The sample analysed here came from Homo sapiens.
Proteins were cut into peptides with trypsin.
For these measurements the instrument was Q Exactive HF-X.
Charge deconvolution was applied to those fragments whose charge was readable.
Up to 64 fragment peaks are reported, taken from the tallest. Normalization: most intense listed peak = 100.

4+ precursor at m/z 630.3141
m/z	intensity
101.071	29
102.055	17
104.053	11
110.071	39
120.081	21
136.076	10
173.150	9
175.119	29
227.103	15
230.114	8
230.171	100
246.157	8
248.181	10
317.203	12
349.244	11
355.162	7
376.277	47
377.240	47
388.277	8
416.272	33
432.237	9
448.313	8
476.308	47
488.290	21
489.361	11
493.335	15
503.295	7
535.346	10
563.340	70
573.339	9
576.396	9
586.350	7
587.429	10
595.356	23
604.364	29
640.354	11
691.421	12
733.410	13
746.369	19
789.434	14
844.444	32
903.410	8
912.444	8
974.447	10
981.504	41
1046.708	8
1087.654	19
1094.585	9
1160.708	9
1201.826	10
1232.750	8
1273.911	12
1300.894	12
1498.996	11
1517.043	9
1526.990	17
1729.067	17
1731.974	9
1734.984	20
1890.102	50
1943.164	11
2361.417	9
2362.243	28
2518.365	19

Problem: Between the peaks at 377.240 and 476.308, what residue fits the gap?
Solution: Spacing 99.068 -> valine (V), residue mass 99.068.

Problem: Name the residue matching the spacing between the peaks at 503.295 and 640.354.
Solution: Here the gap is 137.059, a match for histidine (H) with its residue mass of 137.059.

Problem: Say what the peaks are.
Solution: 175.119 y1 +R, 503.295 y4 +QSL, 640.354 y5 +H, 844.444 y7 +GF, 981.504 y8 +H, 1094.585 y9 +L, 377.240 b1 +(+229.16)-F, 476.308 b2 +V, 604.364 b3 +Q, 733.410 b4 +E, 349.244 a1, 448.313 a2, 101.071 imm Q, 102.055 imm E, 104.053 imm M, 110.071 imm H, 120.081 imm F, 230.171 intact tag

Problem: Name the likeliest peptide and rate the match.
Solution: (+229.16)-FVQETDDMTQLHGFHQSLR - 99%